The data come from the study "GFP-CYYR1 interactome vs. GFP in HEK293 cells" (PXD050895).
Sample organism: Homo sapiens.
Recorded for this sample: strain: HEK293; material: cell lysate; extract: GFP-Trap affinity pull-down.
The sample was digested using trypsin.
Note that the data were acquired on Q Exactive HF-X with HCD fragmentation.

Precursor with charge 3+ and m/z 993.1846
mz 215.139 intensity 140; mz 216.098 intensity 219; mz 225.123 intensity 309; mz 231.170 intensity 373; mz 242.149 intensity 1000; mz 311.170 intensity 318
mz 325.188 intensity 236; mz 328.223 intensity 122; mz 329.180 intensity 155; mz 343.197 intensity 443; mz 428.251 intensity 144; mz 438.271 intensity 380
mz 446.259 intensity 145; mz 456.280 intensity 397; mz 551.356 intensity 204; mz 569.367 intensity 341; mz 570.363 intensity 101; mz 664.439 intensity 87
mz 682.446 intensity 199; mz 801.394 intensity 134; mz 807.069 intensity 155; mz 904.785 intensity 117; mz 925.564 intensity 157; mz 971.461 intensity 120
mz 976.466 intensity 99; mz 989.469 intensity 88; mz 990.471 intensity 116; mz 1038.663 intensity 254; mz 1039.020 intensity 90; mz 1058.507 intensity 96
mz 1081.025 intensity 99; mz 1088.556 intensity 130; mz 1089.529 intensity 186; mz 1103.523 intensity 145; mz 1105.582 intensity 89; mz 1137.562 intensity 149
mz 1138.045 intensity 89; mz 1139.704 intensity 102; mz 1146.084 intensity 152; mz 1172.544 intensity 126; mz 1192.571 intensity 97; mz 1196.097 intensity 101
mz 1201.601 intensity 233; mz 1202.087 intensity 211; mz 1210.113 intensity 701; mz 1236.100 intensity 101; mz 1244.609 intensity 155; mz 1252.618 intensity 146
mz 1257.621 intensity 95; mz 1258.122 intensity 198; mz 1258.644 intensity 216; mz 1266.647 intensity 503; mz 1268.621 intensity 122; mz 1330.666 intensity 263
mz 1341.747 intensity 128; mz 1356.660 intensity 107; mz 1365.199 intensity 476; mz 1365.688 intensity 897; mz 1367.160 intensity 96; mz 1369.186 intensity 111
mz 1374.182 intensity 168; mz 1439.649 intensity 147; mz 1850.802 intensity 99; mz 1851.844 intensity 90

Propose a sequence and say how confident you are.
IQTIILKDITSDSENSNFRNEIQSLV - 99%

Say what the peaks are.
y2 +LV: 231.17
y4 +QS: 446.26
y9: 1105.58
b2 +IQ: 242.15
b3 +T: 343.20
b4 +I: 456.28
b5 +I: 569.37
b6 +L: 682.45
b8 +KD: 925.56
b9 +I: 1038.66
b10 +T: 1139.70
b10(2+): 570.36
b12 +SD: 1341.75
b19(2+): 1088.56
b21(2+) +NE: 1210.11
b22(2+) +I: 1266.65
b23(2+) +Q: 1330.67
b24(2+) +S: 1374.18
y4-H2O: 428.25
y21-H2O(2+): 1196.10
y22-H2O(2+): 1252.62
b2-NH3: 225.12
b3-H2O: 325.19
b4-H2O: 438.27
b5-H2O: 551.36
b6-H2O: 664.44
b21-NH3(2+): 1201.60
b22-H2O(2+): 1257.62
b22-NH3(2+): 1258.12
b24-H2O(2+): 1365.20
b24-NH3(2+): 1365.69
int TI: 215.14
int QS: 216.10
int IQS-H2O: 311.17
int TII: 328.22
int IQS: 329.18

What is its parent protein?
Tumor necrosis factor receptor superfamily member 6 (FAS, P25445), residues 310 to 335.

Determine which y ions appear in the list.
y2, y4 and y9.

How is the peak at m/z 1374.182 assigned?
The annotation at m/z 1374.182 is b24(2+), which stands for the first 24 residues (IQTIILKDITSDSENSNFRNEIQS), charge 2+.

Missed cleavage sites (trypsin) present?
2; cleavage was missed after K7 and R19.